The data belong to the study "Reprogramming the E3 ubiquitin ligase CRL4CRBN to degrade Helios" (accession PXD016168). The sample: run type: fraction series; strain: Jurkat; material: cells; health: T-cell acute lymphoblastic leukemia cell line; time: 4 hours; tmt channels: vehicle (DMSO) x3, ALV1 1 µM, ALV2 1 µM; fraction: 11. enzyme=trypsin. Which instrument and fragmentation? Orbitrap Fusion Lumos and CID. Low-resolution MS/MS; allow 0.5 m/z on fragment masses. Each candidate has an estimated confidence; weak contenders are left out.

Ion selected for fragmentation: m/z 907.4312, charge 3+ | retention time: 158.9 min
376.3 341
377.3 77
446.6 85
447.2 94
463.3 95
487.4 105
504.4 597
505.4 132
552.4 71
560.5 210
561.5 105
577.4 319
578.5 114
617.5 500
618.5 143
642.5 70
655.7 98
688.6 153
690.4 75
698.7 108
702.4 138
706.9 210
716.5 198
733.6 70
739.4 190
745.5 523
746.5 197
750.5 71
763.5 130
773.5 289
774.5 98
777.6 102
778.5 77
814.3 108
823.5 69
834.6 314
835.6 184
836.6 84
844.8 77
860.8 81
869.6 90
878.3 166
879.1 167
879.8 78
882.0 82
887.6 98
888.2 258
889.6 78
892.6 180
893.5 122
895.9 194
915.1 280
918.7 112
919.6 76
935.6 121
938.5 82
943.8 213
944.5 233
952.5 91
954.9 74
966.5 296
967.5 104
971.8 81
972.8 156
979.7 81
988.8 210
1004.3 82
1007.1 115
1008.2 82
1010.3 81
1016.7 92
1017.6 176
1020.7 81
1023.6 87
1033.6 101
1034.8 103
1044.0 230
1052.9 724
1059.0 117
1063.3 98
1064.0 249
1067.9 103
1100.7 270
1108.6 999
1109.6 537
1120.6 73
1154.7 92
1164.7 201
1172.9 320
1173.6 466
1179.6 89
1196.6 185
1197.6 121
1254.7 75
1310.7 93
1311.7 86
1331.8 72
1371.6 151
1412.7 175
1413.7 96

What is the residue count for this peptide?
22 residues.

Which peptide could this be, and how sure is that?
LC[+57.0215]SLLDSEDYNTC[+57.0215]EGAFGALQK[+229.1629]
Match probability: 99%

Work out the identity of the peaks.
376.3 = y1, 504.4 = y2, 617.5 = y3, 688.6 = y4, 745.5 = y5, 892.6 = y6, 1020.7 = y8, 844.8 = y13++, 966.5 = y15++, 1010.3 = y16++, 1067.9 = y17++, 702.4 = b6, 1033.6 = b9, 1196.6 = b10, 1310.7 = b11, 879.8 = b15++, 915.1 = b16++, 988.8 = b17++, 1052.9 = b19++, 1172.9 = b21++, 487.4 = y2-NH3, 377.3 = y1 isotope, 505.4 = y2 isotope, 618.5 = y3 isotope, 746.5 = y5 isotope, 893.5 = y6 isotope, 1197.6 = b10 isotope, 1311.7 = b11 isotope